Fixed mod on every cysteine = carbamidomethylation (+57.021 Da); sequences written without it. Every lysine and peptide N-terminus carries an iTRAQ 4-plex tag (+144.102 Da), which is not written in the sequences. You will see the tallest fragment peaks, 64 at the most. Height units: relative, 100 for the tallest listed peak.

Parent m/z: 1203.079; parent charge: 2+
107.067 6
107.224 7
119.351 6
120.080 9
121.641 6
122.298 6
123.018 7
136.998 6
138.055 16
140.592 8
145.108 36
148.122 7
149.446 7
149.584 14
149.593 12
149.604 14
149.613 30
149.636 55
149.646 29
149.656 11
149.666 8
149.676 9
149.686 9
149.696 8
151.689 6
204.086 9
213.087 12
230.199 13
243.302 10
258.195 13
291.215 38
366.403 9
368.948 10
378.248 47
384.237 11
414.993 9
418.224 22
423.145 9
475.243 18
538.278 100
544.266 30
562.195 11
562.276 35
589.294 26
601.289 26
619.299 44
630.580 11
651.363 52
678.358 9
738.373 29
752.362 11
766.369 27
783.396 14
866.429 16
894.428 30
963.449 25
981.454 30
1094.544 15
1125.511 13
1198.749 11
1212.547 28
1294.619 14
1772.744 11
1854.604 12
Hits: {"LCGSGFQSIVSGCQEICSK": 0.99}
Mods: only the fixed ones; Theoretical neutral mass: 2404.1429 Da; Share of listed intensity explained: 58%; Taxon: Mus musculus
Ions assigned:
120.080 F immonium
145.108 whole tag
230.199 a1
258.195 b1
291.215 y1
378.248 y2
418.224 b2
475.243 b3
538.278 y3
544.266 b4-18
562.276 b4
601.289 b5-18
619.299 b5
651.363 y4
738.373 a6
766.369 b6
866.429 a7
894.428 b7
963.449 b8-18
981.454 b8
1094.544 b9
1125.511 y8
1212.547 y9

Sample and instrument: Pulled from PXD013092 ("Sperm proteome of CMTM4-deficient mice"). The biological material was derived from Mus musculus. Conditions of this sample: material: sperm; itraq mix: Cmtm4 knockout and wild type. Protease for the digest: trypsin. The instrument was Q Exactive.